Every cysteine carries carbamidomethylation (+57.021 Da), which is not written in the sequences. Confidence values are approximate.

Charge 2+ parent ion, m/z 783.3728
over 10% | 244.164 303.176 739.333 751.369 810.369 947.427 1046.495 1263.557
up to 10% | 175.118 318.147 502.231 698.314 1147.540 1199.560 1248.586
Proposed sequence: GLM(ox)TTVHAYTGDQR (confidence 0.65); GIM(ox)TTVHAYTGDQR (confidence 0.30)
Leucine and isoleucine cannot be told apart here.
Peak annotations (best match):
175.118: y1 +R
303.176: y2 +Q
739.333: y6
810.369: y7 +A
947.427: y8 +H
1046.495: y9 +V
1147.540: y10 +T
1248.586: y11 +T
698.314: y12(2+) +M(ox)
318.147: b3 +GLM(ox)
1263.557: b12
502.231: b5-18
1199.560: b12-64
751.369: p-64(2+)

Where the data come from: Conditions of this sample: organism: Homo sapiens; material: dental calculus (ancient). Protease: trypsin. What were the spectra measured on? Q Exactive HF.